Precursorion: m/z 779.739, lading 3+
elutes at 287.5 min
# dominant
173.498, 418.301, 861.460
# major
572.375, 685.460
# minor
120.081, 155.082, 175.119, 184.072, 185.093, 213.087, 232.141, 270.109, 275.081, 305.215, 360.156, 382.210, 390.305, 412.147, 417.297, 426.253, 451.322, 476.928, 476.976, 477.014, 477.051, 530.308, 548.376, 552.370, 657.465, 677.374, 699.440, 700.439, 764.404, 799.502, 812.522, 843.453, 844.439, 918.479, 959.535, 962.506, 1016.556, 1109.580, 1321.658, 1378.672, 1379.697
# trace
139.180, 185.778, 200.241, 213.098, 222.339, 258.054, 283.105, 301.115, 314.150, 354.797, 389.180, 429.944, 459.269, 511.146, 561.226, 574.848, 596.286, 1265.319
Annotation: y1 +R at 175.119 | y2 +G at 232.141 | y4 +NL at 459.269 | y5 +A at 530.308 | y6 +F at 677.374 | y7 +S at 764.404 | y8 +P at 861.460 | y9 +T at 962.506 | y10 +F at 1109.580 | y12 +PD at 1321.658 | y13 +G at 1378.672 | b1 +(tmtpro)-L at 418.301 | b3 +PG at 572.375 | b4 +I at 685.460 | b5 +N at 799.502 | b6 +C(cam) at 959.535 | b7 +G at 1016.556 | y8-H2O at 843.453 | y8-NH3 at 844.439 | a1 at 390.305 | a4 at 657.465 | internal PG at 155.082 | internal PS at 185.093 | internal PD at 213.087 | internal GPD at 270.109 | internal NC(cam) at 275.081 | internal PDF at 360.156 | internal PGIN at 382.210 | imm. F at 120.081 | cleaved tag at 305.215
Sequences that fit:
- (tmtpro)-LPGINC(cam)GPDFTPSFANLGR	99%
Modifications: a TMTpro tag on the N-terminus and carbamidomethylation on C6 | Calculated monoisotopic mass: 2336.1908 Da | Share of listed intensity explained: 66% | Bonds covered: 15 of 18 | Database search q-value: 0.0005 | From protein: Eukaryotic translation initiation factor 4 gamma 1 (Eif4g1, Q6NZJ6) | Location: 661-679 | Species: Mus musculus | Observed mass: 2336.195 Da | Order not shown by the fragments: P2-G3, P8-D9, N16-L17

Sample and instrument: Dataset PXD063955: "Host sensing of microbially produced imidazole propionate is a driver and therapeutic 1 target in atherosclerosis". The sample originates from Mus musculus. Protein digestion was performed with trypsin. For these measurements the instrument was Orbitrap Fusion and fragmentation was done by HCD.